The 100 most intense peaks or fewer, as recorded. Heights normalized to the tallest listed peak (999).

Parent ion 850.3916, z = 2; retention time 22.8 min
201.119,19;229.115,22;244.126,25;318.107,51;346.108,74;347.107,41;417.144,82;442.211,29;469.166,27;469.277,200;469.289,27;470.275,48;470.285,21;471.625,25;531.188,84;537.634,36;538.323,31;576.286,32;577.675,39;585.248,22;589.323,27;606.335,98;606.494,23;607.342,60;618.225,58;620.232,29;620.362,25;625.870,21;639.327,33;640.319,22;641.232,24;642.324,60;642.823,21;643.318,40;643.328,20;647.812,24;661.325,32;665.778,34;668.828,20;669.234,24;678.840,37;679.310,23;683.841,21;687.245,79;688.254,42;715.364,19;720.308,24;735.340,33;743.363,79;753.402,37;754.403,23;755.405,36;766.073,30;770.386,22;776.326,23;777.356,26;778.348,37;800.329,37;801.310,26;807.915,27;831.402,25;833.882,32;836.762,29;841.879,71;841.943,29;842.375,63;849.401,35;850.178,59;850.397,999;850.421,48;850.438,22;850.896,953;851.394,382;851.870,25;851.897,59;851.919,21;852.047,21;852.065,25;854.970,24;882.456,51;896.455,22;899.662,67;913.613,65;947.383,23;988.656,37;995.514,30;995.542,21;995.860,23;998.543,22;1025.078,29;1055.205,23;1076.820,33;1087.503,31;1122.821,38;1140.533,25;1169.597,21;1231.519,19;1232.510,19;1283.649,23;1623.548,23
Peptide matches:
1. [Acetyl]-GDMANSSIEFHPKPQ (prob. 0.99)
Formula: C73H110N20O25S
Theoretical neutral mass: 1698.7672 Da
Bond coverage: 12 of 14
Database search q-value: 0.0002
From protein: Calcium-transporting ATPase (Atp2b3, Q0VF55)
Protein positions: 2-16
Protein's organism: Mus musculus
Order taken from the database: G1-D2, P12-K13
Peak annotations: 244.126 (y2+) | 318.107 (a3+) | 346.108 (b3+) | 417.144 (b4+) | 469.277 (y4+) | 470.275 (y4+ 13C) | 531.188 (b5+) | 576.286 (y10-H2O++) | 606.335 (y5+) | 607.342 (y5+ 13C) | 618.225 (b6+) | 642.324 (y11++) | 642.823 (y11++ 13C) | 643.328 (y11++ 13C2) | 668.828 (y12-H2O++) | 687.245 (b7-H2O+) | 688.254 (b7-H2O+ 13C) | 720.308 (b13-NH3++) | 743.363 (y13++) | 753.402 (y6+) | 754.403 (y6+ 13C) | 777.356 (b14++) | 800.329 (b8-H2O+) | 801.310 (b8-NH3+) | 841.879 (precursor-NH3++) | 842.375 (precursor-NH3++ 13C) | 850.397 (precursor++) | 850.896 (precursor++ 13C) | 851.394 (precursor++ 13C2) | 851.897 (precursor++ 13C3) | 882.456 (y7+) | 947.383 (b9+) | 995.542 (y8+) | 1169.597 (y10+) | 1231.519 (b11+) | 1283.649 (y11+)

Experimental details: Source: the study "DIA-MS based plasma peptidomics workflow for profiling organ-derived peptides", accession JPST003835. Sample origin: Mus musculus. Enzyme field: none; sample not digested. Data were collected on timsTOF HT.